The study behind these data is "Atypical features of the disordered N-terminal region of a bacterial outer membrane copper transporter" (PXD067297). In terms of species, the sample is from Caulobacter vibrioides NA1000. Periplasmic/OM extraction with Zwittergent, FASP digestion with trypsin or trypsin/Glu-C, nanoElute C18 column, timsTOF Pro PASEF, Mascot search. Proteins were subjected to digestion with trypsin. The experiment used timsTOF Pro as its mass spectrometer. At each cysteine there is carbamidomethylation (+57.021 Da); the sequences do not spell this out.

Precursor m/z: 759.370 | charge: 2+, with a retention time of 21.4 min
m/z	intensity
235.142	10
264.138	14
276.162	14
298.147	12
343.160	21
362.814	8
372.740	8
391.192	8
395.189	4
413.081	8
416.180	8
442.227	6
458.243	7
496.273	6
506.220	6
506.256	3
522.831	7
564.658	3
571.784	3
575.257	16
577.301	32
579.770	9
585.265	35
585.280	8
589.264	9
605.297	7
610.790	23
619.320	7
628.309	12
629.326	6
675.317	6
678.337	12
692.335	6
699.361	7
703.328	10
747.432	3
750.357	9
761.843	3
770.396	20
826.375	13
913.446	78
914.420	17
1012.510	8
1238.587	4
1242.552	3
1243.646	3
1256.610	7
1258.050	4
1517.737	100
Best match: YVDQVSGALGHDTR
How sure: 99%
Calculated mass: 1516.7270 Da | Share of listed intensity explained: 53% | Backbone bonds with an ion: 7 of 13 | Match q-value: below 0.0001 | Precursor neutral mass: 1516.725 Da
Annotation: 235.142 (a(2)+) | 276.162 (y(2)+) | 343.160 (internal-VDQ) | 391.192 (y(3)+) | 442.227 (internal-VDQV) | 506.220 (b(4)+) | 577.301 (a(5)+) | 585.280 (y(5)+) | 605.297 (b(5)+) | 628.309 (y(12)++) | 692.335 (b(6)+) | 750.357 (precursor-H2O++) | 913.446 (y(9)+) | 1012.510 (y(10)+) | 1238.587 (y(12)-NH3+) | 1242.552 (b(12)+) | 1517.737 (precursor+)